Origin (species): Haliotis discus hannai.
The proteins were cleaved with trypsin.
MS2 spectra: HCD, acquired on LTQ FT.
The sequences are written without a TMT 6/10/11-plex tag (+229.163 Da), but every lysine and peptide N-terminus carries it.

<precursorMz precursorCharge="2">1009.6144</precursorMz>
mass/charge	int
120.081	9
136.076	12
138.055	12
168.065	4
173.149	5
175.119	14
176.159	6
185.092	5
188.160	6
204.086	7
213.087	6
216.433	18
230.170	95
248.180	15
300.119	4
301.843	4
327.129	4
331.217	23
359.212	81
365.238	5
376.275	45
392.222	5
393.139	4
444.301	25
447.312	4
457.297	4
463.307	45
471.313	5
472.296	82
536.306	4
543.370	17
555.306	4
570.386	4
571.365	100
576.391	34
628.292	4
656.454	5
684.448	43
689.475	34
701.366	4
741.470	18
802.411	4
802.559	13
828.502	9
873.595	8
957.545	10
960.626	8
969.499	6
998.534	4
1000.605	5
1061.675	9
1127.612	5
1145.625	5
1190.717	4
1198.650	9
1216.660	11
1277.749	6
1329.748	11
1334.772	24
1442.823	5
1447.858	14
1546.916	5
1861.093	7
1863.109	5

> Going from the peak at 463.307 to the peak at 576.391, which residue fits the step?
The gap amounts to 113.084; the matching residue is leucine or isoleucine (L/I) at residue mass 113.084.

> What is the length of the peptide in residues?
It has 11 residues.

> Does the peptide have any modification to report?
Yes, namely deamidation on Q1.

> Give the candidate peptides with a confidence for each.
Q(deam)LLKSSYYLSK [99%]

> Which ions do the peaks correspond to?
136.076 [Y immonium]; 230.170 [tag ion]; 331.217 [a1]; 359.212 [b1]; 376.275 [y1]; 444.301 [a2]; 463.307 [y2]; 472.296 [b2]; 576.391 [y3]; 1000.605 [p-H2O(2+)]; 1442.823 [b8]; 1546.916 [y9]

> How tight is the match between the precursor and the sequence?
Error in ppm: +3.7 (calculated m/z 1009.6107).